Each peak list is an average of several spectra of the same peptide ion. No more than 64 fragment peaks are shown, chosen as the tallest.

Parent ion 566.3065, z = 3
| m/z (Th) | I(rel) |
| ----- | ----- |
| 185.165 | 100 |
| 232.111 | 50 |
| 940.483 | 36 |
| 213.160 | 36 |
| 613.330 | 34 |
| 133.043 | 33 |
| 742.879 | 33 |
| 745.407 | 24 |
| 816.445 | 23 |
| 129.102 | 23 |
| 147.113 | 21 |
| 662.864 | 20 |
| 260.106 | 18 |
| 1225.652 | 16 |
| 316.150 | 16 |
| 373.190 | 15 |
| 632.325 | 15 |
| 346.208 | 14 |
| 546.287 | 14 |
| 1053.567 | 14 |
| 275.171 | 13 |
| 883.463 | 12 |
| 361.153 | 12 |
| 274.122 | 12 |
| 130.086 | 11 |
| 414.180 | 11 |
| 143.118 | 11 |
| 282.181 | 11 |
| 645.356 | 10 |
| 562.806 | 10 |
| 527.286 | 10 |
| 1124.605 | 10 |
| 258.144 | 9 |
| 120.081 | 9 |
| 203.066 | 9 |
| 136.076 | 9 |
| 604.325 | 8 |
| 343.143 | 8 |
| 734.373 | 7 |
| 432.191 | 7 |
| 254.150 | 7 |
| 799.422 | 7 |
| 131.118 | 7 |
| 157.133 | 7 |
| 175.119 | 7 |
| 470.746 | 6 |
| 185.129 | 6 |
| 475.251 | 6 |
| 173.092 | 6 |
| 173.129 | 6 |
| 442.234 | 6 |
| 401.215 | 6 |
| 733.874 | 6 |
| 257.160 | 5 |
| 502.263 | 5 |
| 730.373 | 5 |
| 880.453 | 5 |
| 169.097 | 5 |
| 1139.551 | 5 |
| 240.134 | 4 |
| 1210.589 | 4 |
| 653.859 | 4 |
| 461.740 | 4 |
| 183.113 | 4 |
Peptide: VLC(cam)VTALGHTVAEAQK (confidence 0.99)
Modifications: carbamidomethylation on C3 | Chemical formula: C73H125N21O23S | Theoretical neutral mass: 1695.8978 Da | Intensity explained: 77% | Organism: Escherichia coli
Annotation:
129.102: y1-H2O+
130.086: y1-NH3+
133.043: Imm-C(cam)
147.113: y1+
157.133: internal-AL-CO
173.092: internal-TA
185.129: internal-AL
185.165: a2+
213.160: b2+
232.111: internal-C(cam)V-CO
257.160: y2-H2O+
258.144: y2-NH3+
260.106: internal-C(cam)V
274.122: internal-LC(cam)
275.171: y2+
343.143: internal-C(cam)VT-H2O
346.208: y3+
361.153: internal-C(cam)VT
373.190: b3+
432.191: internal-C(cam)VTA
442.234: y8++
461.740: y9-H2O++
470.746: y9++
475.251: y4+
527.286: y10++
546.287: y5+
562.806: y11++
604.325: y12-H2O++
613.330: y12++
645.356: y6+
653.859: y13-H2O++
662.864: y13++
733.874: y14-H2O++
734.373: y14-NH3++
742.879: y14++
799.422: y15++
883.463: y8+
940.483: y9+
1053.567: y10+
1124.605: y11+
1225.652: y12+

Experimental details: The sample is from Escherichia coli. Precursor fragmentation: HCD.